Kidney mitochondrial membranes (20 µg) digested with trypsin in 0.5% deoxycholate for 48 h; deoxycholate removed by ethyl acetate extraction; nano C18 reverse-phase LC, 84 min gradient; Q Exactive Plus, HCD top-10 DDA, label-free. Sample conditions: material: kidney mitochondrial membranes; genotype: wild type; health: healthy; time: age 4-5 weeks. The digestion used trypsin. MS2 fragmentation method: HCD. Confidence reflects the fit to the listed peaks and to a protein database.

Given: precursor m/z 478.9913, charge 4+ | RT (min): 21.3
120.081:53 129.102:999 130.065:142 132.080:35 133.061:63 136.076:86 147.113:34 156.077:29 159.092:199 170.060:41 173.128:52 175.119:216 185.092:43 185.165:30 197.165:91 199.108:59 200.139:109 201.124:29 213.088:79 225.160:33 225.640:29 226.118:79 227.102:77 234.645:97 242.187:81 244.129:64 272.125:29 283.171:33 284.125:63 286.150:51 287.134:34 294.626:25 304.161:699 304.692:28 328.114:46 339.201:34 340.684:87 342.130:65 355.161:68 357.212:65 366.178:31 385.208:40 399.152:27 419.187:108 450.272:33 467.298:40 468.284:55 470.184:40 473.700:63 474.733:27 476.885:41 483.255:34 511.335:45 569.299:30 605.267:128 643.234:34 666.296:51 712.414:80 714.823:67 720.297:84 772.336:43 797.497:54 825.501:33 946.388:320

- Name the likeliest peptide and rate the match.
  KIKDPDAAKPEDWDER, confident, 99%

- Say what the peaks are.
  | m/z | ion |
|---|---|
| 159.09 | immonium W |
| 175.12 | y1 |
| 185.09 | int(DP-CO) |
| 199.11 | int(PE-CO) |
| 200.14 | int(AK) |
| 213.09 | int(DP) |
| 225.16 | b2-NH3 |
| 227.10 | int(PE) |
| 234.65 | b4-NH3++ |
| 242.19 | b2 |
| 244.13 | int(KD) |
| 283.17 | b5-NH3++ |
| 284.13 | int(PDA) |
| 286.15 | y2-H2O |
| 287.13 | y2-NH3 |
| 294.63 | y4-NH3++ |
| 304.16 | y2 |
| 328.11 | int(DPD) |
| 340.68 | b6-NH3++ |
| 342.13 | int(PED) |
| 355.16 | int(PDAA) |
| 357.21 | int(IKD) |
| 399.15 | int(DPDA) |
| 419.19 | y3 |
| 467.30 | b4-H2O |
| 468.28 | b4-NH3 |
| 473.70 | y7++ |
| 474.73 | precursor-NH3++++ |
| 476.89 | y12+++ |
| 483.26 | int(PDAAK) |
| 605.27 | y4 |
| 643.23 | int(PEDWD) |
| 666.30 | y11++ |
| 714.82 | y12++ |
| 720.30 | y5 |
| 772.34 | y13++ |
| 946.39 | y7 |

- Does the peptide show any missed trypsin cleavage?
  Cleavage did not occur after K1 and K3; the total is 2.